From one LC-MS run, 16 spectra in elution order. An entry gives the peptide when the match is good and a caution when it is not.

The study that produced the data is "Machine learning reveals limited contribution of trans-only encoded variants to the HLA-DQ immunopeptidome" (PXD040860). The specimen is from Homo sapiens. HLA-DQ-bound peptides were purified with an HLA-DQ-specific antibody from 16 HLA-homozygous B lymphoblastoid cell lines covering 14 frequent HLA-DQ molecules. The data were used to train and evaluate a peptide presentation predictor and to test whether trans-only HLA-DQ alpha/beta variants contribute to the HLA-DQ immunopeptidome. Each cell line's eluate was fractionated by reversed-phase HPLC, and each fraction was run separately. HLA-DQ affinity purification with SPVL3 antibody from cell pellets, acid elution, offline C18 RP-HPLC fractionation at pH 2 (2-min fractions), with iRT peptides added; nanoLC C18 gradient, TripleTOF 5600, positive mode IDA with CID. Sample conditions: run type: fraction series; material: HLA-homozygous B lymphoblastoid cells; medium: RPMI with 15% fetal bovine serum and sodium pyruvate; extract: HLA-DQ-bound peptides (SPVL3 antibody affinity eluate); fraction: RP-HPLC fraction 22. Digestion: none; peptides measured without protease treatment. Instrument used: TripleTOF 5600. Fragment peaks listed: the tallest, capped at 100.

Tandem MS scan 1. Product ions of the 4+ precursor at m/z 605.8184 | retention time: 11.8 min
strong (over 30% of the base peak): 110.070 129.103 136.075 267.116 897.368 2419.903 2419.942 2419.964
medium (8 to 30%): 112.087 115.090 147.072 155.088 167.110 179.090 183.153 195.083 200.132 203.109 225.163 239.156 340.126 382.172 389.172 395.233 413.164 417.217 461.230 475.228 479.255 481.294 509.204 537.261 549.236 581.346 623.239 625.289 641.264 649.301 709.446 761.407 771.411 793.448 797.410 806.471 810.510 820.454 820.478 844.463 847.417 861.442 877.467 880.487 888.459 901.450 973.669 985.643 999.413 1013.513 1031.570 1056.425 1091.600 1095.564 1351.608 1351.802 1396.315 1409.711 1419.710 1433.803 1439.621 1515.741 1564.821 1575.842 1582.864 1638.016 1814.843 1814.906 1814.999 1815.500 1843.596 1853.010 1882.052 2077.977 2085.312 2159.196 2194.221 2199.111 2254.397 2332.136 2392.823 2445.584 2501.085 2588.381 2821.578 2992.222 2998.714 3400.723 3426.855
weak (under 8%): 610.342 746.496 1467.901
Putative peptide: unidentified

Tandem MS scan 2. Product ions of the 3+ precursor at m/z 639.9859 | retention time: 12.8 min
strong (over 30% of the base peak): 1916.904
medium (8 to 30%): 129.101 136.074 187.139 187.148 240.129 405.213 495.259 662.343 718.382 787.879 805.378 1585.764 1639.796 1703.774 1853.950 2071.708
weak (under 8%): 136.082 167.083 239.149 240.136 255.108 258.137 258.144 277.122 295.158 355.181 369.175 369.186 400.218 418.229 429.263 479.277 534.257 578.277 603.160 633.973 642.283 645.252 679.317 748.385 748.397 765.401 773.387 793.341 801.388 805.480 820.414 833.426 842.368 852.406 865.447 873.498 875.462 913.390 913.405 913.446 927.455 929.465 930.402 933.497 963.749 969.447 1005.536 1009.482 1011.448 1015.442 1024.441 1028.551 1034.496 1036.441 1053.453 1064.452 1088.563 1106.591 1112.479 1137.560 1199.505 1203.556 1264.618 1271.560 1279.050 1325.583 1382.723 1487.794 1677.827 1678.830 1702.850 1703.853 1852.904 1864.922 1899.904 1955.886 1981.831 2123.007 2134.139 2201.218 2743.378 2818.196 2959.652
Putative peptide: TIEKFEKEAAEM[Oxidation]GKGSF (90%)
Formula: C84H132N20O29S | Theoretical neutral mass: 1916.9190 Da | Bond coverage: 8 of 16 | Order taken from the database: T1-I2, K4-E6, K7-E8, A10-E11, G13-G15, S16-F17
Fragment matches:
- y5, 495.259
- precursor-H2O 3+, 633.973
- y6, 642.283
- b6, 748.385
- y14 2+, 787.879
- b15 2+, 833.426
- y8, 842.368
- y15 2+, 852.406
- y9, 913.405
- b8, 1005.536
- y10-H2O, 1024.441
- y15-CH4SO, 1639.796
- y15, 1703.774

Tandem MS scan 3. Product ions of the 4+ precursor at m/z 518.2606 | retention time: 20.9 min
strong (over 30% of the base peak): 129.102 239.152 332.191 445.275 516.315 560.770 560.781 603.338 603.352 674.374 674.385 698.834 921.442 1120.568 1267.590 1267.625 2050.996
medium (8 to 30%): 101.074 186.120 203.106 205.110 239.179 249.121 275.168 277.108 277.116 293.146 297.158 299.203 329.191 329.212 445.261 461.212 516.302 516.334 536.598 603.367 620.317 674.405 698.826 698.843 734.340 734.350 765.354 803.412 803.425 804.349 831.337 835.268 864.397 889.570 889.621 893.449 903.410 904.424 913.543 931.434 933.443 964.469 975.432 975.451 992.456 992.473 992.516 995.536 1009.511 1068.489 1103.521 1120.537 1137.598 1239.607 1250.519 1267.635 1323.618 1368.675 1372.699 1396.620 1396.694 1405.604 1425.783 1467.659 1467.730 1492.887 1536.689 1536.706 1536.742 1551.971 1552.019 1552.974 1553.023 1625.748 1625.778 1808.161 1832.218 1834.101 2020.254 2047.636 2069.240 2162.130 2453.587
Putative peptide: KDSGRDYVAQFEASALGKQ (99%)
Formula: C89H140N26O31 | Theoretical neutral mass: 2069.0178 Da | Bond coverage: 10 of 18 | From protein: Apolipoprotein A-I (APOA1, P15497) | Order taken from the database: K1-V8, K18-Q19
Fragment matches:
- y2, 275.168
- y3, 332.191
- y4, 445.275
- y5, 516.315
- b10 2+, 560.770
- y6, 603.352
- y7, 674.385
- b12 2+, 698.826
- b13 2+, 734.350
- y8, 803.425
- b7-H2O, 804.349
- a8, 893.449
- b8-NH3, 904.424
- b8, 921.442
- b9-NH3, 975.451
- b9, 992.473
- b10-NH3, 1103.521
- b10, 1120.537
- a11, 1239.607
- b11, 1267.590
- b13, 1467.659
- b14-H2O, 1536.706
- b15, 1625.748

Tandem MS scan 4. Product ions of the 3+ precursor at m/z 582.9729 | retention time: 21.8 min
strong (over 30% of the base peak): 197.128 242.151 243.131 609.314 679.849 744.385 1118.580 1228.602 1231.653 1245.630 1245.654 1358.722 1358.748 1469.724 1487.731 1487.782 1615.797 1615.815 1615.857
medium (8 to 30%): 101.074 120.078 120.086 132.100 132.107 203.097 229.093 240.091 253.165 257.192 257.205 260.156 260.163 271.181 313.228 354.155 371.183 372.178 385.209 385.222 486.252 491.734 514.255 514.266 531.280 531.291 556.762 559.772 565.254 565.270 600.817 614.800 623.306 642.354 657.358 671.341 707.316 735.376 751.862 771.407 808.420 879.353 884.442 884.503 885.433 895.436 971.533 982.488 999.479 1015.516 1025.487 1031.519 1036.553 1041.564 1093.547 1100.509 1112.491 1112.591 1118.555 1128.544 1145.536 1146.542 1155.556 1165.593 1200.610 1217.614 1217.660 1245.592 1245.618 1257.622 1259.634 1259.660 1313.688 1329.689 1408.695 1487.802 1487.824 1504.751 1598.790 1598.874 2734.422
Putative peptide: IRDEKENNFVLEQL (99%)
Formula: C76H123N21O26 | Theoretical neutral mass: 1745.8948 Da | Bond coverage: 11 of 13 | From protein: Lymphocyte antigen 75 (LY75, O60449) | Order taken from the database: I1-D3
Fragment matches:
- Imm-F, 120.078
- y1, 132.100
- y2-H2O, 242.151
- y2-NH3, 243.131
- b2-NH3, 253.165
- y2, 260.163
- y3-NH3, 372.178
- b3, 385.222
- b8-NH3 2+, 491.734
- b4, 514.266
- b9-NH3 2+, 565.270
- b10-NH3 2+, 614.800
- b10 2+, 623.306
- b5, 642.354
- b11-NH3 2+, 671.341
- b11 2+, 679.849
- b12-H2O 2+, 735.376
- b12 2+, 744.385
- b6, 771.407
- b13 2+, 808.420
- b7, 885.433
- b8, 999.479
- a9, 1118.555
- b9-H2O, 1128.544
- b9, 1146.542
- b10-NH3, 1228.602
- b10, 1245.618
- b11, 1358.722
- b12-H2O, 1469.724
- b12, 1487.731
- b13-NH3, 1598.790
- b13, 1615.815

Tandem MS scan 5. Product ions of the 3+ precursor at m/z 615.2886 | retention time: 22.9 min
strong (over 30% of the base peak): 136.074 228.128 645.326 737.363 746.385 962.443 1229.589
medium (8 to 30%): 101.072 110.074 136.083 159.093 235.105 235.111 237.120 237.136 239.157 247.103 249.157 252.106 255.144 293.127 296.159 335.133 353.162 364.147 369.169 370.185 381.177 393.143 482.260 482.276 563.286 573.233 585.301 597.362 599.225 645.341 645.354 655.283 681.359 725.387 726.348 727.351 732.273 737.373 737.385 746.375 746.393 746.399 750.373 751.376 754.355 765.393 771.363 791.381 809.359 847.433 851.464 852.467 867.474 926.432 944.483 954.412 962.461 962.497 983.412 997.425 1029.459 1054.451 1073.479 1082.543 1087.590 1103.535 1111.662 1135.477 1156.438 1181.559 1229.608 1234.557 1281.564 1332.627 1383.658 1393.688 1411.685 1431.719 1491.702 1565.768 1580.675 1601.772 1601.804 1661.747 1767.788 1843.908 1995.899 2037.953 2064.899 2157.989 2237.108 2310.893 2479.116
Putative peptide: GGIYAEYQDTTYINHV (90%)
Formula: C83H118N20O28 | Theoretical neutral mass: 1842.8424 Da | Bond coverage: 7 of 15 | From protein: Cathepsin Z (CTSZ, Q9UBR2) | Order taken from the database: G1-Y7, I13-N14, H15-V16
Fragment matches:
- Imm-Q, 101.072
- Imm-H, 110.074
- Imm-Y, 136.074
- y2-H2O, 237.136
- y2, 255.144
- y4, 482.276
- y5, 645.341
- a7, 726.348
- y6, 746.385
- b7, 754.355
- y7, 847.433
- y8, 962.461
- b9, 997.425
- y9-NH3, 1073.479

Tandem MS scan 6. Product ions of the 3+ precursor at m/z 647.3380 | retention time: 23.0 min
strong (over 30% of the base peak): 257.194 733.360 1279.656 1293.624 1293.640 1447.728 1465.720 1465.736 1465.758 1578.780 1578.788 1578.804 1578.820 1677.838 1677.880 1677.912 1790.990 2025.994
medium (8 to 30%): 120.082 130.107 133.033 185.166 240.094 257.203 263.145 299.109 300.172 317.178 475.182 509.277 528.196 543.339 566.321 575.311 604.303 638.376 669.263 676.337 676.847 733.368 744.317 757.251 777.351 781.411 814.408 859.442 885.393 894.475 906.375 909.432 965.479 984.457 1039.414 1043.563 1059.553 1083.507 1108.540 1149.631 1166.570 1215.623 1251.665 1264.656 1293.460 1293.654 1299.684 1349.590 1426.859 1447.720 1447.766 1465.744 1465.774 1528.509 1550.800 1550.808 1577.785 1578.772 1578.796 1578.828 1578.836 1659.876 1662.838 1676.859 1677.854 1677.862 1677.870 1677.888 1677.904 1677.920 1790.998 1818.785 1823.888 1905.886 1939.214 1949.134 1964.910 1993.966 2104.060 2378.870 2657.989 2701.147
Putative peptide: WLKELRDHADSNIVIM (98%)
Formula: C86H138N24O25S | Theoretical neutral mass: 1938.9986 Da | Bond coverage: 8 of 15 | Order taken from the database: W1-L2, K3-A9
Fragment matches:
- y2, 263.145
- b2, 300.172
- b9 2+, 575.311
- b11 2+, 676.337
- b12 2+, 733.360
- b9, 1149.631
- b10, 1264.656
- b12-H2O, 1447.720
- b12, 1465.720
- a13, 1550.808
- b13, 1578.804
- b14-H2O, 1659.876
- b14, 1677.870
- b15, 1790.990

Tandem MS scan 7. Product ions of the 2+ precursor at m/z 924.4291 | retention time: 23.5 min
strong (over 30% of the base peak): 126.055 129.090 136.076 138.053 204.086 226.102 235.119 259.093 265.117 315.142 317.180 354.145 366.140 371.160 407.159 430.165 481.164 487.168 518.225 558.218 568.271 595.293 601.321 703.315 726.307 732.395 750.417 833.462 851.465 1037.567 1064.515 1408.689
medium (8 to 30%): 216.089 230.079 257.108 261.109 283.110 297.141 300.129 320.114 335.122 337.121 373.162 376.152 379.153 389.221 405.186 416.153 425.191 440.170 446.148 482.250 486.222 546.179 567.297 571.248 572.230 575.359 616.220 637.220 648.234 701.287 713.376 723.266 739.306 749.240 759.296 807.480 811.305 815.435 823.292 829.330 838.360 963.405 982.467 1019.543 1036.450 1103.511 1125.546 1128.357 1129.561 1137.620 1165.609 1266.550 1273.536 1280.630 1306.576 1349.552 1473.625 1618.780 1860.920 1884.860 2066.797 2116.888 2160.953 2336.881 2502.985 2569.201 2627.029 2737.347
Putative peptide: HPSTLTLTWQDQYEE (99%)
Formula: C82H118N20O29 | Theoretical neutral mass: 1846.8374 Da | Bond coverage: 7 of 14 | From protein: Interleukin-21 receptor (IL21R, Q9HBE5) | Order taken from the database: H1-P2, S3-L7, Y13-E15
Fragment matches:
- Imm-Y, 136.076
- b2, 235.119
- y2-H2O, 259.093
- b4-H2O, 405.186
- internal DQY, 407.159
- y3, 440.170
- b7, 750.417
- y6, 811.305
- b8-H2O, 833.462
- b8, 851.465
- b9-H2O, 1019.543
- b10, 1165.609
- b11, 1280.630
- b12, 1408.689

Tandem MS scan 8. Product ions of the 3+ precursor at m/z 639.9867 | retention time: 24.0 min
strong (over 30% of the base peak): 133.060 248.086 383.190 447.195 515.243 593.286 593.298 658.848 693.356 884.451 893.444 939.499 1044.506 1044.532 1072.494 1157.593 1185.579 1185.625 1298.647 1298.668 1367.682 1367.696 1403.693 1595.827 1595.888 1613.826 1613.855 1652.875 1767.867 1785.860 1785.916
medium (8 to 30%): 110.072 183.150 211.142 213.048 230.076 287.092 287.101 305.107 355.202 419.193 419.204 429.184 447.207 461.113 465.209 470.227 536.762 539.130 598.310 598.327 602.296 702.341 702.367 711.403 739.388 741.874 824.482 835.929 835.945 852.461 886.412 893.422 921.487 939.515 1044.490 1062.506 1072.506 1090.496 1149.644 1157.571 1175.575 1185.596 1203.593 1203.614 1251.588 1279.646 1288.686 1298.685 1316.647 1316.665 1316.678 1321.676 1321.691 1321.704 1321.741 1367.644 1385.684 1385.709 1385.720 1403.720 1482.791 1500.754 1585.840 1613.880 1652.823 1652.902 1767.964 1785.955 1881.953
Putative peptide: EPTHPERGWIISPLGDN (99%)
Formula: C85H128N24O27 | Theoretical neutral mass: 1916.9381 Da | Bond coverage: 9 of 16 | From protein: Sodium bicarbonate cotransporter 3 (SLC4A7, Q9Y6M7) | Order taken from the database: E1-H4, P5-W9
Fragment matches:
- Imm-H, 110.072
- y1, 133.060
- internal PL-CO, 183.150
- internal PL, 211.142
- y2-H2O, 230.076
- y2, 248.086
- y3-H2O, 287.101
- y3, 305.107
- internal PLGD, 383.190
- b4-H2O, 447.195
- b4, 465.209
- y5, 515.243
- b9-H2O 2+, 536.762
- b10-H2O 2+, 593.298
- b10 2+, 602.296
- b11 2+, 658.848
- b12-H2O 2+, 693.356
- b12 2+, 702.367
- internal PERGWI, 739.388
- b13-H2O 2+, 741.874
- b15 2+, 835.929
- b16-H2O 2+, 884.451
- b8-H2O, 886.412
- b16 2+, 893.444
- a9, 1062.506
- b9-H2O, 1072.494
- b9, 1090.496
- b10-H2O, 1185.579
- b10, 1203.593
- b11-H2O, 1298.668
- b11, 1316.678
- b12-H2O, 1385.684
- b12, 1403.720
- b13, 1500.754
- a14, 1585.840
- b14-H2O, 1595.827
- b14, 1613.855
- b15-H2O, 1652.875
- b16-H2O, 1767.867
- b16, 1785.916

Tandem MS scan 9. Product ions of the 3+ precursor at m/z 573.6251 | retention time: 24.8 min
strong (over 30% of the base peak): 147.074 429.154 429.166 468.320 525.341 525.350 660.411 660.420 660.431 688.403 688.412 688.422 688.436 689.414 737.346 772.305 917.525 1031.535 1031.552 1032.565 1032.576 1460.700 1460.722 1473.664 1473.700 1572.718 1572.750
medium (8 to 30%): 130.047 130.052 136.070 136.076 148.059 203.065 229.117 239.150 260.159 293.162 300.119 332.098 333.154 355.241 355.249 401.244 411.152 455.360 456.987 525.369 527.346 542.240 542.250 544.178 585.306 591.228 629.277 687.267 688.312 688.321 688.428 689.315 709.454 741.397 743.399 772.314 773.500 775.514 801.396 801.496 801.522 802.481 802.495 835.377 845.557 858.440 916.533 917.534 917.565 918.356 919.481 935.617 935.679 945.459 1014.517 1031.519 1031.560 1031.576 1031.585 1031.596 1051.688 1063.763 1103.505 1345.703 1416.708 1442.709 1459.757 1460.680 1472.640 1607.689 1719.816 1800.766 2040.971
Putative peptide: RVVLGYLDDPSEDIQ (99%)
Formula: C75H119N19O27 | Theoretical neutral mass: 1717.8523 Da | Bond coverage: 9 of 14 | From protein: Phospholipase D1 (PLD1, Q13393) | Order taken from the database: R1-V3, P10-D13
Fragment matches:
- y1-NH3, 130.052
- Imm-Y, 136.076
- y1, 147.074
- b2-NH3, 239.150
- y2, 260.159
- b3, 355.249
- b4, 468.320
- b5, 525.350
- a6, 660.420
- y6, 688.312
- b6, 688.412
- a7, 773.500
- b7, 801.496
- b8, 916.533
- y8, 918.356
- b9-NH3, 1014.517
- b9, 1031.552

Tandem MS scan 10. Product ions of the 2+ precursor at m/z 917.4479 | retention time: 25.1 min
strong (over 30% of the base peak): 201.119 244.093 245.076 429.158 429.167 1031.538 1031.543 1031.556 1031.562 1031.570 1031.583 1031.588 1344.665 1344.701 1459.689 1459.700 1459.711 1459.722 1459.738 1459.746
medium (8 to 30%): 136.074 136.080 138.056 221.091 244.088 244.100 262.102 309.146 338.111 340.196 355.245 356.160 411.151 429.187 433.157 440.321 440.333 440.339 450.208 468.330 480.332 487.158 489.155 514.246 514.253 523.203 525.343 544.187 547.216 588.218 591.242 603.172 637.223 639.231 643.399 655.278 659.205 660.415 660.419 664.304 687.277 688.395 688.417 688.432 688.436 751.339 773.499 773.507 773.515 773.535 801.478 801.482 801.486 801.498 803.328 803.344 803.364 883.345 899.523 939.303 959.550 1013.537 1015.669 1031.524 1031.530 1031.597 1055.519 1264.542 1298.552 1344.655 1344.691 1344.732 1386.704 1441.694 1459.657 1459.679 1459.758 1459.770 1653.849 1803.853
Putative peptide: RVVLGYLDDPSEDIQD (99%)
Formula: C79H124N20O30 | Theoretical neutral mass: 1832.8792 Da | Bond coverage: 8 of 15 | From protein: Phospholipase D1 (PLD1, Q13393) | Order taken from the database: R1-V3, G5-Y6, P10-E12, Q15-D16
Fragment matches:
- Imm-Y, 136.074
- y2-H2O, 244.093
- y2-NH3, 245.076
- y2, 262.102
- b3, 355.245
- a4, 440.333
- b4, 468.330
- a6, 660.419
- b6, 688.417
- a7, 773.507
- b7, 801.498
- y7, 803.344
- b9-H2O, 1013.537
- b9, 1031.556
- b12, 1344.691
- b13-H2O, 1441.694
- b13, 1459.711

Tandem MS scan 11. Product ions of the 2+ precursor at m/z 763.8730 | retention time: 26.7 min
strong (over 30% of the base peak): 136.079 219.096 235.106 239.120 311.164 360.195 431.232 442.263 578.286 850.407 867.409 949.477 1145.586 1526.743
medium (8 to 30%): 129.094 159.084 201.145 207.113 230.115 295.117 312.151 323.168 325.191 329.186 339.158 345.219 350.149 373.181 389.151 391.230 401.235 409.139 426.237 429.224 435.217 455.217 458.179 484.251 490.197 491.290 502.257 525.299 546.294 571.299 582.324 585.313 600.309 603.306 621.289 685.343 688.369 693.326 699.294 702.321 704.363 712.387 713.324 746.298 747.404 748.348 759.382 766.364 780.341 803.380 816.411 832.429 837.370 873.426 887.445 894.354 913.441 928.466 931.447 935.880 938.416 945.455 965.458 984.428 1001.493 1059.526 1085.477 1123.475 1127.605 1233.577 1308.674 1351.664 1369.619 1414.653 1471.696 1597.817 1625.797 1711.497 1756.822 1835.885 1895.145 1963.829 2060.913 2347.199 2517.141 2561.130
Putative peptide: VTQLTGFSDPVYAE (99%)
Formula: C69H103N15O24 | Theoretical neutral mass: 1525.7300 Da | Bond coverage: 7 of 13 | From protein: Coatomer subunit beta (COPB1, P53618) | Order taken from the database: V1-Q3, G6-F7, S8-D9, P10-V11, A13-E14
Fragment matches:
- y2, 219.096
- b3-NH3, 312.151
- b3, 329.186
- internal PVY, 360.195
- internal PVYA, 431.232
- b4, 442.263
- b5-H2O, 525.299
- y5, 578.286
- b6-H2O, 582.324
- b7, 747.404
- y7, 780.341
- b8-H2O, 816.411
- b9-H2O, 931.447
- b9, 949.477
- y9, 984.428
- y10, 1085.477
- b11, 1145.586
- precursor, 1526.743

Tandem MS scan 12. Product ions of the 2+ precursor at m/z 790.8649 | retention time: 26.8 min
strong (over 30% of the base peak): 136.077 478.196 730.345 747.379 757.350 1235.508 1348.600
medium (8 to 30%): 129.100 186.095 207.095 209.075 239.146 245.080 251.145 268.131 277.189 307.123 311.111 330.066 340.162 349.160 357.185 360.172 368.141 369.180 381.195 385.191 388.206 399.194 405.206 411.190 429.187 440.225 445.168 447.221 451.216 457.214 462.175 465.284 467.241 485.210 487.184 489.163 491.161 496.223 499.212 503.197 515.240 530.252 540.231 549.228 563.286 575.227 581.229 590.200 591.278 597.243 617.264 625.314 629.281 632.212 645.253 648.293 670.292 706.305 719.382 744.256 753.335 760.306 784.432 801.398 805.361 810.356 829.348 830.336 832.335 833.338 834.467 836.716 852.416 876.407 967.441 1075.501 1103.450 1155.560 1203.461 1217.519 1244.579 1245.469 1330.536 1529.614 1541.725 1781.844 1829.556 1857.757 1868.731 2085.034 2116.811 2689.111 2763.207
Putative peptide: YANELGVEDEDIIT (98%)
Formula: C68H105N15O28 | Theoretical neutral mass: 1579.7253 Da | Bond coverage: 7 of 13 | From protein: Transmembrane protein 237 (TMEM237, Q96Q45) | Order taken from the database: Y1-E4, D9-D11, I13-T14
Fragment matches:
- Imm-Y, 136.077
- b4, 478.196
- a5, 563.286
- b5, 591.278
- b6, 648.293
- b7-NH3, 730.345
- b7, 747.379
- b8, 876.407
- b10-NH3, 1103.450
- b11-H2O, 1217.519
- b11, 1235.508
- b12, 1348.600

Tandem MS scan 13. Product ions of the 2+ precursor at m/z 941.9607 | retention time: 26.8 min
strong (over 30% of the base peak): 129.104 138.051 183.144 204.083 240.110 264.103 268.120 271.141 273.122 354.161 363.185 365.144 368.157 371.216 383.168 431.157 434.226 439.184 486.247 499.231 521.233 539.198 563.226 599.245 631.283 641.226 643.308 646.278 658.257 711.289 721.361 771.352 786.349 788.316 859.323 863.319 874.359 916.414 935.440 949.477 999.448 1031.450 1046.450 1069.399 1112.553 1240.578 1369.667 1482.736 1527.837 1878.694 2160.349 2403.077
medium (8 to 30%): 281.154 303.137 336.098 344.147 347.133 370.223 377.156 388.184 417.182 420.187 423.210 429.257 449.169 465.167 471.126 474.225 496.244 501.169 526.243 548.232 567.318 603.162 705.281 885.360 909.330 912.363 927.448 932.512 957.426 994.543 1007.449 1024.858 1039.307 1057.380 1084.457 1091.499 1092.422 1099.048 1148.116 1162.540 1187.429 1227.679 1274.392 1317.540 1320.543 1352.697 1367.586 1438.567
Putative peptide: DPSTLEQYDLSSLAKSE (90%)
Formula: C80H127N19O33 | Theoretical neutral mass: 1881.8844 Da | Bond coverage: 7 of 16 | From protein: Cation-independent mannose-6-phosphate receptor (IGF2R, P11717) | Order taken from the database: D1-T4, E6-Q7, D9-L10, S11-L13, K15-E17
Fragment matches:
- y3, 363.185
- y4, 434.226
- b5-H2O, 496.244
- y7, 721.361
- b7, 771.352
- b8-H2O, 916.414
- y9, 949.477
- b9-H2O, 1031.450
- y10, 1112.553
- b10, 1162.540
- y12, 1369.667
- y13, 1482.736

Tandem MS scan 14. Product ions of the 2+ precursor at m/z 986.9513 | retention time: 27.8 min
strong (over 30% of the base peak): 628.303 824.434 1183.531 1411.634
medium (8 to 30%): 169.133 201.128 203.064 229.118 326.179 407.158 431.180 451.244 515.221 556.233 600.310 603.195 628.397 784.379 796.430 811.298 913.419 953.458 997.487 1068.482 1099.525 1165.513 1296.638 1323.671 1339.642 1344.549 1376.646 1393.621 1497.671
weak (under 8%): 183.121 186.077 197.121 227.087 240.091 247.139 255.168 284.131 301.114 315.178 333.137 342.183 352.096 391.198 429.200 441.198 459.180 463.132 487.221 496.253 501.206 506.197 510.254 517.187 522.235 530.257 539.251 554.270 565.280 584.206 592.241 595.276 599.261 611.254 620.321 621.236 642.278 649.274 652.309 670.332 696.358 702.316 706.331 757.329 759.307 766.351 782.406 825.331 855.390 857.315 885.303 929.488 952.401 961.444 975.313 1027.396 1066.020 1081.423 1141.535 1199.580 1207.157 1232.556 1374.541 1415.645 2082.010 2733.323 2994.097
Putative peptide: GRDGELPVEDDIDLSDVE (90%)
Formula: C81H129N21O36 | Theoretical neutral mass: 1971.8909 Da | Bond coverage: 8 of 17 | From protein: Protein disulfide-isomerase A6 (PDIA6, Q15084) | Order taken from the database: G1-E5, P7-V8, I12-D13, L14-V17
Fragment matches:
- y2-H2O, 229.118
- y4-H2O, 431.180
- internal PVED, 441.198
- b5, 515.221
- a6, 600.310
- b6, 628.303
- b13 2+, 706.331
- a8, 796.430
- b8, 824.434
- b16-NH3 2+, 855.390
- b17 2+, 913.419
- b9, 953.458
- b10, 1068.482
- b11-H2O, 1165.513
- b11, 1183.531
- b13-H2O, 1393.621
- b13, 1411.634

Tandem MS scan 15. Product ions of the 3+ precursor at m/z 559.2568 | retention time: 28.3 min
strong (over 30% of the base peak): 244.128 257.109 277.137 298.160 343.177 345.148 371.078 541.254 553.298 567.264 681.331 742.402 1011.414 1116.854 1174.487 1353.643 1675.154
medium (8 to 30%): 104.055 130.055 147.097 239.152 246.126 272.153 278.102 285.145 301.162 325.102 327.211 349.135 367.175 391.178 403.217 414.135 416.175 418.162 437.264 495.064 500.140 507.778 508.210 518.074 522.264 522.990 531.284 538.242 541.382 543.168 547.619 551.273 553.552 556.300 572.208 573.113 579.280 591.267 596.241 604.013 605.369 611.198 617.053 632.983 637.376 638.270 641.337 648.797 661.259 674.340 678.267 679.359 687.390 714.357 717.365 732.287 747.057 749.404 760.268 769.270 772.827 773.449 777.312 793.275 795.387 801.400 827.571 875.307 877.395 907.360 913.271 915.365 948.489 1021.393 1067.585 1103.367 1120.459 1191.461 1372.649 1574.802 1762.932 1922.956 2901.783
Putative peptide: DIDNDGFEDVAIGAPQ (75%); something else (25%)
Fragment matches:
- y2, 244.128
- y6, 556.300
- b7-NH3, 760.268
- b7, 777.312
- b9, 1021.393
- b10, 1120.459
- b11, 1191.461

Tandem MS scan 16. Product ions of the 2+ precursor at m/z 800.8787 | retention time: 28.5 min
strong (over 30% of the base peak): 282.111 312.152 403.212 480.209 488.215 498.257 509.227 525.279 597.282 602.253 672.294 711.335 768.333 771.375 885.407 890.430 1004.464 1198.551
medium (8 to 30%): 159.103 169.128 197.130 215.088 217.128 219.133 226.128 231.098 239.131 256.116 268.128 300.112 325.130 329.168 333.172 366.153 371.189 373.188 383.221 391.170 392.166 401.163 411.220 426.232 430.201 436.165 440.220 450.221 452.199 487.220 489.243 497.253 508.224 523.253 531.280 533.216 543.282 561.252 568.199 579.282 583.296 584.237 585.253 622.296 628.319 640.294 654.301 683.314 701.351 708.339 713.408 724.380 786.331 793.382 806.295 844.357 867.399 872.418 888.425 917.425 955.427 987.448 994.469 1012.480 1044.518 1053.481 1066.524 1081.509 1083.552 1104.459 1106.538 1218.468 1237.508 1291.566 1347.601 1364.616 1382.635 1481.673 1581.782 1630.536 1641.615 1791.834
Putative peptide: ADPVDVNPFQDPSVT (90%)
Formula: C70H105N17O26 | Theoretical neutral mass: 1599.7417 Da | Bond coverage: 6 of 14 | From protein: Secretory carrier-associated membrane protein 2 (SCAMP2, O15127) | Order taken from the database: A1-V6, F9-D11, P12-S13
Fragment matches:
- y2, 219.133
- internal PFQ, 373.188
- y4, 403.212
- b5-H2O, 480.209
- internal PFQD, 488.215
- b6-H2O, 579.282
- b6, 597.282
- b7, 711.335
- y7, 793.382
- y8-H2O, 872.418
- y8, 890.430
- y9-NH3, 987.448
- y9, 1004.464
- b11, 1198.551
- b13-H2O, 1364.616
- b13, 1382.635
- b14, 1481.673